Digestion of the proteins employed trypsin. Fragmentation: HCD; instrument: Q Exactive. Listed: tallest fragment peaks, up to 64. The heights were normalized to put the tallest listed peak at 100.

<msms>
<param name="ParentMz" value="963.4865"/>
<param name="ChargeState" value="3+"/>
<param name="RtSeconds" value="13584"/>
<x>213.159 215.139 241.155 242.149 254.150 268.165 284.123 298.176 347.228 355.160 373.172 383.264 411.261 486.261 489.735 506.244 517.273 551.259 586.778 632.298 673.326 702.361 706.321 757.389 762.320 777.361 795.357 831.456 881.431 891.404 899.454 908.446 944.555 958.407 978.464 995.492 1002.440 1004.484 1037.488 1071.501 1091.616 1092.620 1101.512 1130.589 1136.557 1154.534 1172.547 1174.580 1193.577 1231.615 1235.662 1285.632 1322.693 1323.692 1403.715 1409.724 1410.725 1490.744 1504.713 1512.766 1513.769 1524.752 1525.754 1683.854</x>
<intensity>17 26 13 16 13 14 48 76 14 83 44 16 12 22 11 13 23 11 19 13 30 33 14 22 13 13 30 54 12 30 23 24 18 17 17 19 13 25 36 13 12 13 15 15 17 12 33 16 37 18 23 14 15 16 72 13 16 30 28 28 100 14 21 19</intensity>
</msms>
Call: TILPM(ox)EDGEVALLSPLGVELYDGEGVR (prob. 99%)
Modified residues: oxidation on M5 | Precursor mass error: -5.1 ppm | Matched intensity: 34% | Bonds covered: 14 of 26 | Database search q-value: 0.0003 | Residues the ladder does not order: T1-I2, L3-E9, P15-L16, G23-R27
Fragment annotation:
* 517.273 = y5
* 632.298 = y6
* 795.357 = y7
* 908.446 = y8
* 1037.488 = y9
* 1136.557 = y10
* 1193.577 = y11
* 1403.715 = y13
* 702.361 = y13²⁺
* 1490.744 = y14
* 215.139 = b2
* 1002.440 = b9
* 1101.512 = b10
* 1172.547 = b11
* 1285.632 = b12
* 1154.534 = b11-H2O
* 268.165 = int PLG
* 298.176 = int LSP
* 411.261 = int LLSP